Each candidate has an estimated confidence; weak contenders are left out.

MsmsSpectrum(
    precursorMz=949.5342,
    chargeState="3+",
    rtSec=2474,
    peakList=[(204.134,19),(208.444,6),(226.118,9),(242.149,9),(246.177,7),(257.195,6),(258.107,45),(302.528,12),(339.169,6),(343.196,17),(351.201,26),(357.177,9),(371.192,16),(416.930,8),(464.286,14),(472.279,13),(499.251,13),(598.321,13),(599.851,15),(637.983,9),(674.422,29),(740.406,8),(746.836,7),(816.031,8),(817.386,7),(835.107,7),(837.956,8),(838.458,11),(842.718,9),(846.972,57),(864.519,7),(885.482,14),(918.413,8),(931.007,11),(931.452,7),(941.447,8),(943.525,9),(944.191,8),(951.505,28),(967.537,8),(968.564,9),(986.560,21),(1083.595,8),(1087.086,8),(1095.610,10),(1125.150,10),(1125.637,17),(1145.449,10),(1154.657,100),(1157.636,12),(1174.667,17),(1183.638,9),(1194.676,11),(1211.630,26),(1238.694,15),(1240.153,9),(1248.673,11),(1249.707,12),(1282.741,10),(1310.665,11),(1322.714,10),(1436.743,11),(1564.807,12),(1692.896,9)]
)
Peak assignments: 204.134 y2 +GK, 351.201 y3 +F, 464.286 y4 +L, 674.422 y6 +PL, 986.560 y9 +PSQ, 1154.657 y11 +PA, 1282.741 y12 +K, 1125.150 y20²⁺, 1174.667 y21²⁺ +V, 1238.694 y22²⁺ +Q, 258.107 b3 +AAD, 371.192 b4 +L, 499.251 b5 +Q, 598.321 b6 +V, 1211.630 b11, 1436.743 b13 +PQ, 846.972 b15²⁺ +KK, 931.007 b17²⁺ +PA, 1087.086 b20²⁺ +PSQ, 968.564 y9-H2O, 837.956 b15-H2O²⁺, 838.458 b15-NH3²⁺, 1183.638 b22-NH3²⁺, 343.196 a4, 943.525 precursor-H2O³⁺, 226.118 internal PQ, 242.149 internal LQ, 257.195 internal KK, 357.177 internal DLQ
Peptide call: AADLQVQVTREPQKKPAPSQPLLFGK
Match probability: 0.99
Modifications: none | Elemental formula: C128H212N36O37 | Error: -0.2 ppm | Share of listed intensity explained: 61% | Source protein: Branched-chain-amino-acid aminotransferase, mitochondrial (Bcat2, O35854) | Species: Rattus norvegicus | Measured neutral mass: 2845.581 Da

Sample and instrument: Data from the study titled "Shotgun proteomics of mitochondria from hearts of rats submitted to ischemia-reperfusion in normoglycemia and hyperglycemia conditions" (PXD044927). Organism(s): Rattus norvegicus. Experimental condition: material: cardiac mitochondria; treatment: ex vivo ischemia-reperfusion; medium: hyperglycemic Krebs-Henseleit buffer. Digested with trypsin. The mass spectrometer was Q Exactive HF.